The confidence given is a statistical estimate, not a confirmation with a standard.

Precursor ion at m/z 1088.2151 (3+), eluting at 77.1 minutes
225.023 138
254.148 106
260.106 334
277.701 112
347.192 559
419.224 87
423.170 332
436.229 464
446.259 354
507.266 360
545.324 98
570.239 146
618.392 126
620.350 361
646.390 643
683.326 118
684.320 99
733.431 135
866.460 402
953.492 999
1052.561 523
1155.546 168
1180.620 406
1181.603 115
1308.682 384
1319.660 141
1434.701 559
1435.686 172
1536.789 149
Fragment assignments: y3 = 347.192 | y4 = 446.259 | y5 = 545.324 | y8 = 866.460 | y9 = 953.492 | y10 = 1052.561 | y11 = 1180.620 | y12 = 1308.682 | y14 = 1536.789 | b2 = 260.106 | b3 = 423.170 | b4 = 570.239 | b5 = 683.326 | b10 = 1155.546
Best hit: MQYFLSTGNLVSQSGLDLQQVSGYTVVAEK
P(correct): 0.99
Elemental formula: C144H228N36O48S | Calculated monoisotopic mass: 3261.6227 Da | Mass error: +0.2 ppm | Matched intensity: 58% | From protein: DNA-directed RNA polymerase I subunit RPA135 (RPA135, P22138)

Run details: The specimen is from Saccharomyces cerevisiae. For digestion, trypsin was used. Run on Q Exactive, fragmented with HCD.